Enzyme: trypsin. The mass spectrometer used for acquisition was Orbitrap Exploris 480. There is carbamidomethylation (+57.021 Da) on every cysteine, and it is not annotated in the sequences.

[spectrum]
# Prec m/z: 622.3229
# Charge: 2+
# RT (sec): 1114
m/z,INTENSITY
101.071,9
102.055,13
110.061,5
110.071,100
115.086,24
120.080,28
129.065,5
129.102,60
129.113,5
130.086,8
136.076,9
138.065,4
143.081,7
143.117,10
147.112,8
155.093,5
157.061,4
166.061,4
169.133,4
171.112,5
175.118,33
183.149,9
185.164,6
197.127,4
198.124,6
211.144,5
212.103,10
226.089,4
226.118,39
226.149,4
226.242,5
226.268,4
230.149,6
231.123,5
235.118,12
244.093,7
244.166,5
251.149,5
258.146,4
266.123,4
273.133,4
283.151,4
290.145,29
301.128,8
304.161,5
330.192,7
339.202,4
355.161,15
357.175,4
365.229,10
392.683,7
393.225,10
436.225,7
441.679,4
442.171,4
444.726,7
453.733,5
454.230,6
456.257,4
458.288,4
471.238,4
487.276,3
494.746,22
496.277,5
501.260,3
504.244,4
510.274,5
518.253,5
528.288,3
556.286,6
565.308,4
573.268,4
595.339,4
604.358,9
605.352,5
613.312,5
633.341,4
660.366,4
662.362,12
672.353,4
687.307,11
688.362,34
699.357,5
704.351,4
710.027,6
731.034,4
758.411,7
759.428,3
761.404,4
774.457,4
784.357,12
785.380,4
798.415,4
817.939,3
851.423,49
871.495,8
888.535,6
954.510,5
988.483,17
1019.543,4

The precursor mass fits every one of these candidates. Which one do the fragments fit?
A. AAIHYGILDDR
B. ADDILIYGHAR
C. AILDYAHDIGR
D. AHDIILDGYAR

A: AAIHYGILDDR. Matched b and y ion counts: 12 for A, 1 for B, 1 for C and 1 for D.

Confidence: confident, 99%
Assignments: immonium H at 110.071, y7+ at 851.423, y6+ at 688.362, y1+ at 175.118, y2+ at 290.145, a2+ at 115.086, y8++ at 494.746, y8+ at 988.483, b4+ at 393.225, a4+ at 365.229, immonium Y at 136.076, b2+ at 143.081, b5+ at 556.286, b9+ at 954.510, b6+ at 613.312, y4+ at 518.253, immonium R at 129.113, int(IHYG) at 471.238